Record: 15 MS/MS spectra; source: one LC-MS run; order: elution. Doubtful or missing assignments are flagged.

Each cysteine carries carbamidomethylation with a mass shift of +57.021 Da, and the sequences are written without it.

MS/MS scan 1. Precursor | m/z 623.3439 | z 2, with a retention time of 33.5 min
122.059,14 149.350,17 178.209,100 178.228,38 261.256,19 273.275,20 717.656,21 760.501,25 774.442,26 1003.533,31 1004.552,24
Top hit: K[GG]TQAASVEAVK
Confidence in the match: 60%
Annotated peaks: 774.442 y_8, 1003.533 y_10

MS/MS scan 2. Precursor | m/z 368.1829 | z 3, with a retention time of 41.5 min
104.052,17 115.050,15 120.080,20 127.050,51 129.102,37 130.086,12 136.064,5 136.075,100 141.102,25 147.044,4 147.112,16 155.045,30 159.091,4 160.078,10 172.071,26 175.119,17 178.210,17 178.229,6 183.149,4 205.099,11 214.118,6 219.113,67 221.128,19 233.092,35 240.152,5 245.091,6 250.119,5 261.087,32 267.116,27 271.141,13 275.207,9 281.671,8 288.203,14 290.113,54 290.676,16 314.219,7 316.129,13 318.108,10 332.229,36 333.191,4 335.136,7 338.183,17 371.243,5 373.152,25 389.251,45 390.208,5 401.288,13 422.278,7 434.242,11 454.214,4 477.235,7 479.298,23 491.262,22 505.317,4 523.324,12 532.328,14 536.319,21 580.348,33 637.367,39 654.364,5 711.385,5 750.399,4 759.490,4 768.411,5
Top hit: GNYMTFK[GG]K
Confidence in the match: 99%
Annotated peaks: 104.052 imm. M, 120.080 imm. F, 129.102 y_1-H2O, 130.086 y_1-NH3, 136.075 imm. Y, 147.112 y_1, 155.045 b_2-NH3, 172.071 b_2, 318.108 b_3-NH3, 335.136 b_3, 371.243 y_2-H2O, 389.251 y_2, 491.262 TFK[GG] internal, 536.319 y_3, 637.367 y_4, 750.399 y_5-H2O, 768.411 y_5

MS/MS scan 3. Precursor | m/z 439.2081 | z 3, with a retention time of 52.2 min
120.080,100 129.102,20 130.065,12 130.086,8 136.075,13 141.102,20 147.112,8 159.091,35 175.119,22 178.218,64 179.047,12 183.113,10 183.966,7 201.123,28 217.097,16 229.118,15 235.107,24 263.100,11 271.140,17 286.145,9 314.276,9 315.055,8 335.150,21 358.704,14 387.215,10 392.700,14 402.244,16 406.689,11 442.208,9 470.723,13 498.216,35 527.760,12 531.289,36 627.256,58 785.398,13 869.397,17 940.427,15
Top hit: FDLAK[GG]EYCR
Confidence in the match: 99%
Annotated peaks: 120.080 imm. F, 136.075 imm. Y, 175.119 y_1, 201.123 DL-CO internal, 229.118 DL internal, 235.107 a_2, 263.100 b_2, 335.150 y_2, 470.723 y_6++, 498.216 y_3, 627.256 y_4, 869.397 y_5, 940.427 y_6

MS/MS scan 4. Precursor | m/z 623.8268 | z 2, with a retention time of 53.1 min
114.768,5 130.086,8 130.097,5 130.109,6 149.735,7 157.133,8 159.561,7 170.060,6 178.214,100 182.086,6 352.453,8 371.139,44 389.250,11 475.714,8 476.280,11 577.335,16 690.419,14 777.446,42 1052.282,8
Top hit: [Gln->pyro-Glu]-QMQVSLTSK[GG]K
Confidence in the match: 95%
Lower-ranked matches: [Gln->pyro-Glu]-QMQVSLTSKK[GG] (5%)
Too few site-determining ions to place the modification firmly.
Annotated peaks for the leading candidate: 130.086 y_1-NH3, 371.139 b_3, 389.250 y_2, 476.280 y_3, 577.335 y_4, 690.419 y_5, 777.446 y_6

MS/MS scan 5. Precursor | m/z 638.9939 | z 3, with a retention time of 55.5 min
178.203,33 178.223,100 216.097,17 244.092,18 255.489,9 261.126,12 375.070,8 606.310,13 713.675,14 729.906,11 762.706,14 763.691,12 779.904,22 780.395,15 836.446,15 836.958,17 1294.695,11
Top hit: NEIAYLNK[GG]LQQHSDK
Confidence in the match: 50%
Lower-ranked matches: NEIAYLNKLQQHSDK[GG] (5%)
Too few site-determining ions to place the modification firmly.
Annotated peaks for the leading candidate: 216.097 a_2, 244.092 b_2, 606.310 y_9++, 779.904 y_12++, 836.446 y_13++

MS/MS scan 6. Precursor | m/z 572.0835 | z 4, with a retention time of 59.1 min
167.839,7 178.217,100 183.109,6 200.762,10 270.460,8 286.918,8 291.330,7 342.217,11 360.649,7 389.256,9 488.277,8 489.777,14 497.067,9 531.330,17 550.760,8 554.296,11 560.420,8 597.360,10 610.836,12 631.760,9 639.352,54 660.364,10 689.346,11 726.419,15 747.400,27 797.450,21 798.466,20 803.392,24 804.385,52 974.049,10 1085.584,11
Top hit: KPLTVLNK[GG]GLENPLPERPR
Confidence in the match: 45%
Lower-ranked matches: K[GG]PLTVLNKGLENPLPERPR (45%)
Too few site-determining ions to place the modification firmly.
Annotated peaks for the leading candidate: 489.777 y_8++, 554.296 y_9++, 610.836 y_10++, 639.352 y_11++, 974.049 y_16++

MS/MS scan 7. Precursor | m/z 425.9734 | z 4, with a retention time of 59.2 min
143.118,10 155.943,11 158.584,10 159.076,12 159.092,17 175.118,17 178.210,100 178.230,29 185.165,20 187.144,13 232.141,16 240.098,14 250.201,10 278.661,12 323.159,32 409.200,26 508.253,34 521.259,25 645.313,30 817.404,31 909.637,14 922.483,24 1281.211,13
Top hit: GK[GG]TLEQITAHFEGR
Confidence in the match: 90%
Annotated peaks: 175.118 y_1, 232.141 y_2, 323.159 y_5++, 409.200 y_7++, 508.253 y_4, 521.259 y_9-NH3++, 645.313 y_5, 817.404 y_7

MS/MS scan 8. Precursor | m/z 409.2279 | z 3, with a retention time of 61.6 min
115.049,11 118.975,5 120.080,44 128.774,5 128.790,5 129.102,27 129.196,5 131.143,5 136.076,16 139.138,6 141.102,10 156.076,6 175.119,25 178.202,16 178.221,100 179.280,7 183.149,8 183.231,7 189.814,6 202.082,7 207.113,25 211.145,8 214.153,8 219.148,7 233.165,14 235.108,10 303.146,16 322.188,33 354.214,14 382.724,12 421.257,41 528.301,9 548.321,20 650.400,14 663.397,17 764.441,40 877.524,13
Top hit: GGSFITK[GG]VFR
Confidence in the match: 99%
Annotated peaks: 115.049 b_2, 120.080 imm. F, 175.119 y_1, 202.082 b_3, 322.188 y_2, 382.724 y_5++, 421.257 y_3, 663.397 y_4, 764.441 y_5, 877.524 y_6

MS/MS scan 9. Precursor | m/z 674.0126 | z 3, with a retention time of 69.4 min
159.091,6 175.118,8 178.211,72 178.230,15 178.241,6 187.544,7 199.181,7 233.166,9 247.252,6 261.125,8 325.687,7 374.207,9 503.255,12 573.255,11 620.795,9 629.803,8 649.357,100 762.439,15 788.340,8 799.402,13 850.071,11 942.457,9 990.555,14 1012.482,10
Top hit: FLHCTEK[GG]DLIPYLEK
Confidence in the match: 90%
Annotated peaks: 233.166 a_2, 261.125 PY internal, 374.207 IPY internal, 503.255 PYLE internal, 573.255 b_8++, 620.795 b_9-H2O++, 629.803 b_9++, 649.357 y_5, 762.439 y_6, 788.340 b_6, 990.555 y_8, 1012.482 b_7-H2O

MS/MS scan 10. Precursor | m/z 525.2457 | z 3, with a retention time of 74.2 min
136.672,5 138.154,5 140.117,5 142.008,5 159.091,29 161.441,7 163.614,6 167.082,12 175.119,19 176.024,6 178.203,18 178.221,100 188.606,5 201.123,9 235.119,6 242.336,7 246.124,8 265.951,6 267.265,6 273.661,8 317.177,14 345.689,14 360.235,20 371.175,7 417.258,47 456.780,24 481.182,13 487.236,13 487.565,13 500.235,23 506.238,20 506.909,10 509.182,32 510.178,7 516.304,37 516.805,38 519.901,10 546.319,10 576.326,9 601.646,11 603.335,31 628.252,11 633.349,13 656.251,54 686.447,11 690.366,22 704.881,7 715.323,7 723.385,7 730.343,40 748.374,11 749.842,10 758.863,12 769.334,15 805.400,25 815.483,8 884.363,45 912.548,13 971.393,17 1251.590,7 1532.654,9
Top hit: [Gln->pyro-Glu]-QMEHFLDSWK[GG]R
Confidence in the match: 99%
Annotated peaks: 159.091 imm. W, 175.119 y_1, 345.689 y_4++, 417.258 y_2, 509.182 b_4, 603.335 y_3, 628.252 a_5, 656.251 b_5, 690.366 y_4, 769.334 b_6, 805.400 y_5, 884.363 b_7, 971.393 b_8

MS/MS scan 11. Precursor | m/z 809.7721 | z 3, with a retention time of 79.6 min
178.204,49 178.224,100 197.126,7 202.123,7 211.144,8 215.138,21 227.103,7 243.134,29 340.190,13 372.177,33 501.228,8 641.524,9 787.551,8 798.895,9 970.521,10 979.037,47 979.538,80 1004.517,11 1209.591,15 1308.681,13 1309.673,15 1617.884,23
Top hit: IEEVPELPLVVEDKVEGYK[GG]K
Confidence in the match: 55%
Lower-ranked matches: IEEVPELPLVVEDK[GG]VEGYKK (35%)
Too few site-determining ions to place the modification firmly.
Annotated peaks for the leading candidate: 215.138 a_2, 243.134 b_2, 372.177 b_3, 970.521 y_16-NH3++, 979.037 y_16++, 979.538 y_16++ isotope, 1308.681 y_10, 1309.673 y_10 isotope, 1617.884 y_13

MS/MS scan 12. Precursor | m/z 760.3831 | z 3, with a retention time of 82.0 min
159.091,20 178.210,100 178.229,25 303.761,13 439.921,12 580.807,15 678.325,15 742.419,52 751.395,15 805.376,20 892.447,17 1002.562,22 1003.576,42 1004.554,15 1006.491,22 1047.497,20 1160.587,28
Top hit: AAAQCYIDLIIK[GG]ESDNNVK
Confidence in the match: 60%
Annotated peaks: 580.807 y_9++, 751.395 y_12++, 805.376 y_7, 1047.497 y_8, 1160.587 y_9

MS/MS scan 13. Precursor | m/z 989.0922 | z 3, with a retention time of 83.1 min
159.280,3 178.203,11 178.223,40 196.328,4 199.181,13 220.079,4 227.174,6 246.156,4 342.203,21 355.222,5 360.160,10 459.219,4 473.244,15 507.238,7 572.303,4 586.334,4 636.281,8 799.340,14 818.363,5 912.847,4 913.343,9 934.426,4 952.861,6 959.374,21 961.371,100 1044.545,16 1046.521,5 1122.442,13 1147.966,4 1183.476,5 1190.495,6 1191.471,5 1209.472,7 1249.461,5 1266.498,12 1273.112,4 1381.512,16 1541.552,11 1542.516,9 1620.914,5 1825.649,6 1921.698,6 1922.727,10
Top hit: LLDMLSK[GG]EPPWCDGSYCYECTAR
Confidence in the match: 99%
Annotated peaks: 199.181 a_2, 227.174 b_2, 246.156 y_2, 342.203 b_3, 360.160 LDM internal, 459.219 SK[GG]E internal, 473.244 b_4, 507.238 y_4, 572.303 LSK[GG]E internal, 586.334 b_5, 636.281 y_5, 799.340 y_6, 912.847 y_14++, 913.343 y_14++ isotope, 952.861 y_15-NH3++, 959.374 y_7, 961.371 y_15++, 1044.545 b_8, 1122.442 y_8, 1190.495 y_18++, 1191.471 y_9-H2O, 1209.472 y_9, 1249.461 y_10-NH3, 1266.498 y_10, 1381.512 y_11, 1541.552 y_12

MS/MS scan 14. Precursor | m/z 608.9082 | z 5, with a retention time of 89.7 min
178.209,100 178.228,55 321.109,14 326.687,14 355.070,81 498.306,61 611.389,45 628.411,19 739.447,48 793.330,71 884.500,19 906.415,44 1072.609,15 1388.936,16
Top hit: RLVEIQFPAEHGWK[GG]ESLLGDMEWR
Confidence in the match: 60%
Annotated peaks: 498.306 b_4, 611.389 b_5, 739.447 b_6, 793.330 y_6, 906.415 y_7

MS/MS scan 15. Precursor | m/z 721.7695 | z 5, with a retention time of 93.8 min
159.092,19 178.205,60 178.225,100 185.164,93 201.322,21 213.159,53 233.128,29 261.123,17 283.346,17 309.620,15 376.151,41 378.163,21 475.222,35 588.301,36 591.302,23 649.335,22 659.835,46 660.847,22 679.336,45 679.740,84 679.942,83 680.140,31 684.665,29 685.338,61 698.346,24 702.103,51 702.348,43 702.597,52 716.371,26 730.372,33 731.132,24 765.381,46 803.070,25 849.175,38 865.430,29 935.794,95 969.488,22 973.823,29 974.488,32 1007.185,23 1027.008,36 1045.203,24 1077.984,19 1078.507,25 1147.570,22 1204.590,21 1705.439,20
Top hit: VIPYDVLPDWLK[GG]DNDYLLHGHRPPMPSFR
Confidence in the match: 90%
Annotated peaks: 159.092 imm. W, 185.164 a_2, 213.159 b_2, 376.151 PYD internal, 378.163 YDV internal, 588.301 b_5, 591.302 y_10++, 659.835 y_11++, 679.336 y_27^5, 684.665 y_17+++, 716.371 y_12++, 765.381 y_18+++, 803.070 y_19+++, 935.794 y_22+++, 1147.570 y_18++

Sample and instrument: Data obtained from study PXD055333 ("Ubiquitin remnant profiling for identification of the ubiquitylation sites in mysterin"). Organism: Homo sapiens. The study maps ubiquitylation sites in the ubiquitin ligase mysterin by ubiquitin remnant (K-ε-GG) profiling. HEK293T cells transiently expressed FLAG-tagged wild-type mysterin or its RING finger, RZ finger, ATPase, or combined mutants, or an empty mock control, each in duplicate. The sample: strain: HEK293T; material: cells; genotype: mysterin RING finger mutant (H4014N) overexpression; extract: K-ε-GG ubiquitin remnant peptide enrichment. The sample was digested using trypsin. MS2 spectra: HCD, acquired on Orbitrap Fusion Lumos.